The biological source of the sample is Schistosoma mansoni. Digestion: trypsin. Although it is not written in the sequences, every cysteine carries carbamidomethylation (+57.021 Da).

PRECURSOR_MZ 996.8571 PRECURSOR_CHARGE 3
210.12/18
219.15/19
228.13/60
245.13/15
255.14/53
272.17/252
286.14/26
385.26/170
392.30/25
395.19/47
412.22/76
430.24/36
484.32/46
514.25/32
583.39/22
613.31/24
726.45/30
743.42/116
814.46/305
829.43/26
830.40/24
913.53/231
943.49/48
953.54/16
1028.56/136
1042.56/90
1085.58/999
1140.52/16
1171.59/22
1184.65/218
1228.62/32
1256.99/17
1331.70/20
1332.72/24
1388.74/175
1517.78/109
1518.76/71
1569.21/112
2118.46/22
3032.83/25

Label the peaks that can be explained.
1085.58: y10+ | 814.46: y7+ | 272.17: y2+ | 913.53: y8+ | 1184.65: y11+ | 1388.74: y13+ | 385.26: y3+ | 1028.56: y9+ | 743.42: y6+ | 1517.78: y14+ | 412.22: b4-H2O+ | 228.13: b2+ | 255.14: y2-NH3+ | 943.49: b18-H2O++ | 484.32: y4+ | 430.24: internal-PFGK | 514.25: internal-PSDTL | 829.43: b16++ | 286.14: internal-VEG | 583.39: y5+ | 210.12: b2-H2O+ | 245.13: internal-PF

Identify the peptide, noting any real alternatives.
QVTTPFGKPSDTLVEGFVGDVACVVLPR, 0.99

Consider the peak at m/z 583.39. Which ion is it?
The peak at m/z 583.39 comes from y5+, that is, the last 5 residues (VVLPR), charge 1+.

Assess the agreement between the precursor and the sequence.
Theoretical m/z = 996.8548, thus error = +2.3 ppm.

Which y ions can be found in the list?
y2, y3, y4, y5, y6, y7, y8, y9, y10, y11, y13 and y14.